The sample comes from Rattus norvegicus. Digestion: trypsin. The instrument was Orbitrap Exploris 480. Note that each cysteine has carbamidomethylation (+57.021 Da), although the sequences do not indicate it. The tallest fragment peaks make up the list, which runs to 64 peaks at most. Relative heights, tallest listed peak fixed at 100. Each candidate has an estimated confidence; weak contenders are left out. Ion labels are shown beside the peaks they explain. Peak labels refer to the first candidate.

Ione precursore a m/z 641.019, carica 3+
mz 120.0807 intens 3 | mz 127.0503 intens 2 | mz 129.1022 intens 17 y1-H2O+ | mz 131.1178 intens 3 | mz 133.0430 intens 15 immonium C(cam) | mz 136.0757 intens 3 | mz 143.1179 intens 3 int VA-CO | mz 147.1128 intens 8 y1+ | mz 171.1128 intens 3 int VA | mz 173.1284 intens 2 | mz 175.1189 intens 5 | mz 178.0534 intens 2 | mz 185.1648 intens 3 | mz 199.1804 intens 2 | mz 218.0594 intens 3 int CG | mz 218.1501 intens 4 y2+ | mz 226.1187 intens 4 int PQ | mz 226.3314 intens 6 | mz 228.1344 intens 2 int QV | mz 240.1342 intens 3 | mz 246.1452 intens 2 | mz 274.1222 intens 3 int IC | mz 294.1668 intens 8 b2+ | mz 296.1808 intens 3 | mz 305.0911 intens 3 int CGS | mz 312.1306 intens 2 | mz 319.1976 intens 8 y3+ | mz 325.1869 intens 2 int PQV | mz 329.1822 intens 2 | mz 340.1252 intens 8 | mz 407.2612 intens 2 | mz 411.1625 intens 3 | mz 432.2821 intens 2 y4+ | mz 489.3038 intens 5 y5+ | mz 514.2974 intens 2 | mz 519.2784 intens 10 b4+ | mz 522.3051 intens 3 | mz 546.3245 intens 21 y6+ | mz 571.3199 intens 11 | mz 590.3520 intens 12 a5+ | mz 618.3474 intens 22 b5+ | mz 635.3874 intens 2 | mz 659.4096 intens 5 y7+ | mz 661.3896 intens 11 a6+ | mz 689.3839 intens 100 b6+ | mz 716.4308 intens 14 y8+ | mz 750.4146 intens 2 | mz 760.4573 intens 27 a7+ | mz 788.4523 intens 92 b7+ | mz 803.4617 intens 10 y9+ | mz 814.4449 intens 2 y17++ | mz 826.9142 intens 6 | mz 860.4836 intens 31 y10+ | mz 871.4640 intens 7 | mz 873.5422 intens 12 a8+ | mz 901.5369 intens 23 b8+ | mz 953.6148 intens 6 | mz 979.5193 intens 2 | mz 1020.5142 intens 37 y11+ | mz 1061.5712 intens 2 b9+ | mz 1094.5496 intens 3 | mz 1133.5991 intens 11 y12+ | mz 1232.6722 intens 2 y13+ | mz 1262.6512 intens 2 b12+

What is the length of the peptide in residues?
Its length is 19 residues.

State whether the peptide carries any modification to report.
No modification to report.

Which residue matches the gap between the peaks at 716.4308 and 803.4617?
For a gap of 87.0309, the match is serine (S), with residue mass 87.0320.

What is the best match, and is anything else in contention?
HRPQVAVICGSGLGGLTAK, high, 99%
Another precursor seems to contribute: ASIGATSNKDTQDILYAR/3 at m/z 642.00, with 175.1189 y1+ | 329.1822 b4+ | 522.3051 y4+ | 635.3874 y5+ | 750.4146 y6+ | 979.5193 y8+ | 1094.5496 y9+